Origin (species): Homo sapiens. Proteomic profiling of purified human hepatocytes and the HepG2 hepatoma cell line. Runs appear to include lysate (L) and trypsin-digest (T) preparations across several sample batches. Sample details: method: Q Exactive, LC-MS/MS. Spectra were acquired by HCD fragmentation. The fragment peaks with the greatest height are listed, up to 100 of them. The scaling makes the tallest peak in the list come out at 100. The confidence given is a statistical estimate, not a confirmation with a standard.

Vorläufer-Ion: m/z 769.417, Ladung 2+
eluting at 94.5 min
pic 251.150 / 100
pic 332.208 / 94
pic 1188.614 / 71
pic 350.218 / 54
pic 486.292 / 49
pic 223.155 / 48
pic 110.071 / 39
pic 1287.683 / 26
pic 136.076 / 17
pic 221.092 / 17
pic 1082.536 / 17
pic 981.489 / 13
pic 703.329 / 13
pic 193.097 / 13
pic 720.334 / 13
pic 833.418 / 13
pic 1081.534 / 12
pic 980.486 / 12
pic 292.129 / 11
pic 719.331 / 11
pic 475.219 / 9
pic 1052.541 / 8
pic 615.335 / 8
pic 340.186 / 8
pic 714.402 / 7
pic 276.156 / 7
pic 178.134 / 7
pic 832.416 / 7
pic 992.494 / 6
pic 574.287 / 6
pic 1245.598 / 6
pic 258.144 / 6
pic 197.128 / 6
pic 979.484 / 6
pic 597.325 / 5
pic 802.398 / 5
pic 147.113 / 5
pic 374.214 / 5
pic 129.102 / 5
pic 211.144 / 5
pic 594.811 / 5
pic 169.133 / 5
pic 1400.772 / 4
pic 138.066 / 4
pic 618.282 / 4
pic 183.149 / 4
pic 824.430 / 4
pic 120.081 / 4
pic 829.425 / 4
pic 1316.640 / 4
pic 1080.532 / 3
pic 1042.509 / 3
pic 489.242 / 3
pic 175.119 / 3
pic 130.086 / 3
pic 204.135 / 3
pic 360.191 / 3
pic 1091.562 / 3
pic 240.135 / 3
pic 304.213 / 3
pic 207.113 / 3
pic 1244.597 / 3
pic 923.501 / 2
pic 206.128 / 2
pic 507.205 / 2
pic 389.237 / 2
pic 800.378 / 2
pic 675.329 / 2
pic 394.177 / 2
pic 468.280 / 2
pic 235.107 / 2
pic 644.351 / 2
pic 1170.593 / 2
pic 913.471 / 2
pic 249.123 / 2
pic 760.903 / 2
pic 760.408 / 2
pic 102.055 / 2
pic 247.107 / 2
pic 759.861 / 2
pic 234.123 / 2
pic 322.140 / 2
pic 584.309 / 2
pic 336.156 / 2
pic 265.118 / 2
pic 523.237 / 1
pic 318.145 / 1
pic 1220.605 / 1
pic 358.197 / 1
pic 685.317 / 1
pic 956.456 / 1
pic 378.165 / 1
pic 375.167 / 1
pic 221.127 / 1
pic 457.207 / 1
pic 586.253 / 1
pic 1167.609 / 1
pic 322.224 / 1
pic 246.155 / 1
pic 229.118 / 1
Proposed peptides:
1) HLVPVYDVEPLEK (confidence 0.99)
Modified residues: none | Chemical formula: C72H112N16O21 | Matched intensity: 72% | Cleavages seen: 12 of 12 | Protein: Pre-mRNA-processing-splicing factor 8 (PRPF8, Q6P2Q9) | Species: Homo sapiens
Assigned peaks: 102.055 = imm(E), 110.071 = imm(H), 129.102 = y1-H2O, 130.086 = y1-NH3, 136.076 = imm(Y), 147.113 = y1, 169.133 = int. VP-CO, 183.149 = int. PL-CO, 197.128 = int. VP, 211.144 = int. PL, 223.155 = a2, 229.118 = int. VE, 251.150 = b2, 258.144 = y2-H2O, 276.156 = y2, 322.224 = a3, 332.208 = b3-H2O, 340.186 = int. EPL, 350.218 = b3, 360.191 = int. PVY, 378.165 = int. VYD, 389.237 = y3, 468.280 = y4-H2O, 475.219 = int. PVYD, 486.292 = y4, 507.205 = int. YDVE, 574.287 = int. PVYDV, 594.811 = y10 2+, 597.325 = y5-H2O, 615.335 = y5, 644.351 = y11 2+, 703.329 = int. PVYDVE, 714.402 = y6, 760.408 = p-H2O 2+, 760.903 = p-NH3 2+, 824.430 = b7, 829.425 = y7, 923.501 = b8, 992.494 = y8, 1052.541 = b9, 1091.562 = y9, 1188.614 = y10, 1287.683 = y11, 1400.772 = y12